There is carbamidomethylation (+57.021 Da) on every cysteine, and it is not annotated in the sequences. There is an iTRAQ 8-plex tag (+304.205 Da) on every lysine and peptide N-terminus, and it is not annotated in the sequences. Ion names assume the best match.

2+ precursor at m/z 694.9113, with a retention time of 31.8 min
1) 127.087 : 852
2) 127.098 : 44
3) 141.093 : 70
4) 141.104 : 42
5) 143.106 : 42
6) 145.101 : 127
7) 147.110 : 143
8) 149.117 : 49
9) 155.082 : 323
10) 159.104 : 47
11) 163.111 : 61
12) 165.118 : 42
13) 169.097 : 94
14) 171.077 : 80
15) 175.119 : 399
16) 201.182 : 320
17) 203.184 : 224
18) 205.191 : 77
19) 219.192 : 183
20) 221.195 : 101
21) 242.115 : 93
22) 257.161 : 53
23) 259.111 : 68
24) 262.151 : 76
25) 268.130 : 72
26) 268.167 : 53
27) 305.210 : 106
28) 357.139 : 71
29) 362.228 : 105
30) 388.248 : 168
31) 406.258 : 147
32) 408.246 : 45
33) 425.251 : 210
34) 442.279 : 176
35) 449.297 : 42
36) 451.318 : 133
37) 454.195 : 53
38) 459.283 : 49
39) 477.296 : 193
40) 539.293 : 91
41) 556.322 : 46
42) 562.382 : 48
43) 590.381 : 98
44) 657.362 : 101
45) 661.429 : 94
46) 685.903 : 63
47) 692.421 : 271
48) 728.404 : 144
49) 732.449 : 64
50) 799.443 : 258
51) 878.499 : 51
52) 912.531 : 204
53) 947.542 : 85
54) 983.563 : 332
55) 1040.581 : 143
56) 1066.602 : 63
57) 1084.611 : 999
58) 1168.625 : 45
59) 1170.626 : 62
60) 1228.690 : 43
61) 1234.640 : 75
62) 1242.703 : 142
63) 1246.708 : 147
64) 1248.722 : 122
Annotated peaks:
| m/z | ion |
|---|---|
| 175.119 | y1 +R |
| 442.279 | y4 +PAV |
| 556.322 | y5 +N |
| 657.362 | y6 +T |
| 728.404 | y7 +A |
| 799.443 | y8 +A |
| 912.531 | y9 +L |
| 983.563 | y10 +A |
| 406.258 | b1 +T |
| 477.296 | b2 +A |
| 590.381 | b3 +L |
| 661.429 | b4 +A |
| 732.449 | b5 +A |
| 947.542 | b7 +TN |
| 257.161 | y2-NH3 |
| 425.251 | y4-NH3 |
| 539.293 | y5-NH3 |
| 459.283 | b2-H2O |
| 449.297 | a2 |
| 562.382 | a3 |
| 685.903 | precursor-H2O++ |
| 268.167 | int(PAV) |
| 305.210 | tag ion |
What it could be:
* TALAATNPAVR	99%
PTMs: only the fixed ones
Theoretical neutral mass: 1387.8090 Da
Mass error: -0.7 ppm
Protein's organism: Capra hircus
Precursor neutral mass: 1387.808 Da

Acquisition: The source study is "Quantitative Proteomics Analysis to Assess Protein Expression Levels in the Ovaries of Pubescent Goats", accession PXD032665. This sample is of Capra hircus origin. Sample details: strain: Anhui white goat; material: ovary; itraq mix: prepubertal and pubertal ovaries. The proteins were cleaved with trypsin. Instrument of acquisition: Q Exactive HF.